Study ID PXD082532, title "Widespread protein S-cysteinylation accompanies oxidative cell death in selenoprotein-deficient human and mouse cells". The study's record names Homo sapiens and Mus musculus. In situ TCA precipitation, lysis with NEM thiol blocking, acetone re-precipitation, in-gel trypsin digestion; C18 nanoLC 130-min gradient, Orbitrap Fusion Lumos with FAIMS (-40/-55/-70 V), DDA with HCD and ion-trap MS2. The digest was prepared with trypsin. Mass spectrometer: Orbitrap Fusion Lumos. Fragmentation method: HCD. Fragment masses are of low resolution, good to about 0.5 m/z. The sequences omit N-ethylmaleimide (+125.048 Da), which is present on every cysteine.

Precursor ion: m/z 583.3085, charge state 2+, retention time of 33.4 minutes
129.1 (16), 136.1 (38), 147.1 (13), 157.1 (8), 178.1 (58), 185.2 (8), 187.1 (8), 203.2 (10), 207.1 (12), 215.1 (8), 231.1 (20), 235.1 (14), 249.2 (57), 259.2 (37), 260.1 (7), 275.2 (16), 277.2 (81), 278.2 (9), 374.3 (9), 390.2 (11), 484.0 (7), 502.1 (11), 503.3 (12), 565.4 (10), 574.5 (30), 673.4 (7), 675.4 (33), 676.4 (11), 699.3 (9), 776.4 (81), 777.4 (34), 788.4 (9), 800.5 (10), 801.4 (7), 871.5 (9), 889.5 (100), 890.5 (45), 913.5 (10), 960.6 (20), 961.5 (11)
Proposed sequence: [Acetyl]-YALTGDEVKK
Estimated confidence: likely
Precursor neutral mass: 1164.602 Da
Labelled peaks:
ion	m/z
y1 +K	147.1
y2 +K	275.2
y3 +V	374.3
y4 +E	503.3
y6 +GD	675.4
y7 +T	776.4
y8 +L	889.5
y9 +A	960.6
b2 +[Acetyl]-YA	277.2
b3 +L	390.2
y1-H2O	129.1
y8-H2O	871.5
b2-H2O	259.2
a1	178.1
a2	249.2
precursor-H2O++	574.5
immonium Y	136.1
y6 M+1	676.4
y7 M+1	777.4
y8 M+1	890.5
y9 M+1	961.5